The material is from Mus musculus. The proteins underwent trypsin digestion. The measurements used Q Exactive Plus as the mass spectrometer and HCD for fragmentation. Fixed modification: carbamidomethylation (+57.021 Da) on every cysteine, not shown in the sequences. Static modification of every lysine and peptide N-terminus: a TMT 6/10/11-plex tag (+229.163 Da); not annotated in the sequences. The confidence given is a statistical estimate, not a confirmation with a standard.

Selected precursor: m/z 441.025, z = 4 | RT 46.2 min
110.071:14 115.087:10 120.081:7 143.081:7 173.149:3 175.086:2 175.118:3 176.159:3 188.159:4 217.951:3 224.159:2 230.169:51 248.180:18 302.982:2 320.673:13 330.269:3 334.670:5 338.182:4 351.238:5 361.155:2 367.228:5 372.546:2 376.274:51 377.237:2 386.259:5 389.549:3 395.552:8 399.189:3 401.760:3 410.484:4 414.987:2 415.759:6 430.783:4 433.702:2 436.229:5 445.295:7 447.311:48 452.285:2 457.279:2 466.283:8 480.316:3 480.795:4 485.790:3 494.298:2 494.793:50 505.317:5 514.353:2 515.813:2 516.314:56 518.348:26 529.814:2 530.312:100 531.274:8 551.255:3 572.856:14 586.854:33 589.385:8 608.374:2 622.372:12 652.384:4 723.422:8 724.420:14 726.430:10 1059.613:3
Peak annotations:
376.27,y1
447.31,y2
224.16,y2(2+)
518.35,y3
589.39,y4
351.24,b2(2+)
415.76,b3(2+)
466.28,b4(2+)
494.79,b5(2+)
1059.61,b6
530.31,b6(2+)
586.85,b7(2+)
622.37,b8(2+)
457.28,b4-H2O(2+)
485.79,b5-H2O(2+)
115.09,internal AA-CO
143.08,internal AA
230.17,intact tag
Hits:
1) NKETGALAAAK (prob. 0.99)
Modified residues: only the fixed ones
Elemental formula: C69[13C]12H140N17[15N]3O22
Bonds covered: 9 of 10
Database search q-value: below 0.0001
Organism: Mus musculus
Precursor neutral mass: 1760.071 Da
Residues the ladder does not order: N1-K2